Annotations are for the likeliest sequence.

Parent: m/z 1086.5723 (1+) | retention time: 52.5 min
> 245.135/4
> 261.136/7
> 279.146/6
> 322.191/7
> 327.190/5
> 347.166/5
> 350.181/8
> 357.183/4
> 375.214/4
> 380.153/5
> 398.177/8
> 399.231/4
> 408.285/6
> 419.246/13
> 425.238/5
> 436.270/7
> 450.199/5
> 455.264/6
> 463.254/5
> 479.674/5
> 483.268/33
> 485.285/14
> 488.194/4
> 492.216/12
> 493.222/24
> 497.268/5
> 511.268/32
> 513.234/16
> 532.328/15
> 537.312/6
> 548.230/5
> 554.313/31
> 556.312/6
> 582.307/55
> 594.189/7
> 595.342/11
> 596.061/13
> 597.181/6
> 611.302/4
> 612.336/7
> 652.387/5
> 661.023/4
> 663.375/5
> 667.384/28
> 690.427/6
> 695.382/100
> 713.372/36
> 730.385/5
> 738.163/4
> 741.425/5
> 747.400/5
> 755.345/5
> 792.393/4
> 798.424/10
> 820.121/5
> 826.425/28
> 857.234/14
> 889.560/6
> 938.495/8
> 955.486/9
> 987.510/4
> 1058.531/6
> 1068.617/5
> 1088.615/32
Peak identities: b6 = 695.382 | b5 = 582.307 | y6 = 713.372 | a4 = 483.268 | b4 = 511.268 | a5 = 554.313 | b7 = 826.425 | internal-PLHAI = 532.328 | internal-PLHA = 419.246 | b8 = 955.486 | y2 = 261.136 | internal-LHA = 322.191 | internal-PLHAIM = 663.375
Interpretation: YPLHAIMEI (99%)
Formula: C51H79N11O13S; Calculated monoisotopic mass: 1085.5580 Da; Precursor error: +6.5 ppm; Explained intensity: 48%; Cleavages seen: 6 of 8; Protein: Wolframin (WFS1, O76024); Precursor neutral mass: 1085.565 Da

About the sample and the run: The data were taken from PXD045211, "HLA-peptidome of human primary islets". Source organism: Homo sapiens. No protease was used to prepare these peptides. The measurements were made on timsTOF SCP.